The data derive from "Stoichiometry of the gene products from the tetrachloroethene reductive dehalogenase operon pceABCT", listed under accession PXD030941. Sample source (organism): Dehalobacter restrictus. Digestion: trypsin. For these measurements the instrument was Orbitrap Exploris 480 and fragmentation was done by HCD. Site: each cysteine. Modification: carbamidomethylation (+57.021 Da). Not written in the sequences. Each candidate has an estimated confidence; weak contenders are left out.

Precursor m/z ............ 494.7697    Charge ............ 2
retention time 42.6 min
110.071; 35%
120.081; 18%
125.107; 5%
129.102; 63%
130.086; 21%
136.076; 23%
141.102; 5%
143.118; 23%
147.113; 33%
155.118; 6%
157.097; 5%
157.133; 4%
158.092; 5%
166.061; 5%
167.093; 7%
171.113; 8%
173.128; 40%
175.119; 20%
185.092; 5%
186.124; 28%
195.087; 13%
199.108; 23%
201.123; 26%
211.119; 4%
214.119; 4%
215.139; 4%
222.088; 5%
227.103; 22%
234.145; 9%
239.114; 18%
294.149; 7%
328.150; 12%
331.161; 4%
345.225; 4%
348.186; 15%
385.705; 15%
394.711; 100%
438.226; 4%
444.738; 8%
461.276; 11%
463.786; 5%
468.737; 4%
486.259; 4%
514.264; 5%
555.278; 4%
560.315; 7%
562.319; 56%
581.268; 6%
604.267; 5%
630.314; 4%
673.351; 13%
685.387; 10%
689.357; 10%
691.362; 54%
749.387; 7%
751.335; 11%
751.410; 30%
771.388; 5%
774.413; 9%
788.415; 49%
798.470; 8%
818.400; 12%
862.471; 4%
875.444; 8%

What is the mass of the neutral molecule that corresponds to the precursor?
The expression (m/z − 1.00728) × 2 evaluates to 987.525 Da.

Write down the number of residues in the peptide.
Residues: 9.

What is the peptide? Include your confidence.
LSPETLNSK 99%

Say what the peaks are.
147.113 y1 | 234.145 y2 | 348.186 y3 | 461.276 y4 | 562.319 y5 | 691.362 y6 | 788.415 y7 | 394.711 y7++ | 875.444 y8 | 438.226 y8++ | 201.123 b2 | 129.102 y1-H2O | 130.086 y1-NH3 | 331.161 y3-NH3 | 673.351 y6-H2O | 771.388 y7-NH3 | 385.705 y7-H2O++ | 173.128 a2 | 486.259 p-NH3++ | 157.097 internal-SP-CO | 185.092 internal-SP | 199.108 internal-PE-CO | 215.139 internal-TL | 227.103 internal-PE | 328.150 internal-PET | 555.278 internal-PETLN
Looks chimeric with: GLEENTGLR, charge 2, m/z 494.76; its peaks: 171.113 b2 | 175.119 y1 | 345.225 y3 | 560.315 y5 | 689.357 y6 | 818.400 y7